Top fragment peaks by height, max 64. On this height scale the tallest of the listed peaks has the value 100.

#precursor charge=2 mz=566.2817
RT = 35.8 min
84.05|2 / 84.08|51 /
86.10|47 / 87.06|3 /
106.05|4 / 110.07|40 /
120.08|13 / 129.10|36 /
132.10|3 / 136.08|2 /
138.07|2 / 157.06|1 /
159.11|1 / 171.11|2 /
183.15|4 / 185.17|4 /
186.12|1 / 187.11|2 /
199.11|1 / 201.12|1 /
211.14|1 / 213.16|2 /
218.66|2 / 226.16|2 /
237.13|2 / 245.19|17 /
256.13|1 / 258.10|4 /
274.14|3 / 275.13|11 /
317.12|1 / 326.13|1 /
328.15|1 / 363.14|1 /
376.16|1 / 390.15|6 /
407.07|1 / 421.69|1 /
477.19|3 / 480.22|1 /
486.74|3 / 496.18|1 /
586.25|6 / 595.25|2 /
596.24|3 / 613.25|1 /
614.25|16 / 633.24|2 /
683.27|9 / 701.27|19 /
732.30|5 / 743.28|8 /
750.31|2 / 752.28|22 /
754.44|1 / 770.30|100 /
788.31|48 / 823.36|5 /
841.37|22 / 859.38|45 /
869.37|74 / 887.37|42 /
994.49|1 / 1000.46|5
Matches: {"HHDSHSSVIL": "99%"}
Chemical formula: C48H74N16O16
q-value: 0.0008
Protein: Cyclin-T1 (CCNT1, O60563)
Taxon: Homo sapiens
Fragment annotation:
132.10 y1
245.19 y2
994.49 y9
275.13 b2
390.15 b3
477.19 b4
614.25 b5
701.27 b6
788.31 b7
887.37 b8
1000.46 b9
596.24 b5-H2O
683.27 b6-H2O
770.30 b7-H2O
869.37 b8-H2O
586.25 a5
859.38 a8
159.11 int. SV-CO
185.17 int. VI-CO
187.11 int. SV
213.16 int. VI
256.13 int. SSV-H2O
274.14 int. SSV
86.10 Imm-L/I
110.07 Imm-H

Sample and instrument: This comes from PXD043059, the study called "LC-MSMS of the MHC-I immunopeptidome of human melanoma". The material is from Homo sapiens. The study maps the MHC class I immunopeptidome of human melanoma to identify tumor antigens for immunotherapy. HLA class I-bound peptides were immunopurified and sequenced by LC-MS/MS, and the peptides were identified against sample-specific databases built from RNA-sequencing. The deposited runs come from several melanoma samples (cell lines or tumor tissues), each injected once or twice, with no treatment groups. Experimental condition: extract: MHC class I immunoprecipitated peptides. Digestion: none; peptides measured without protease treatment. Instrument used: orbitrap.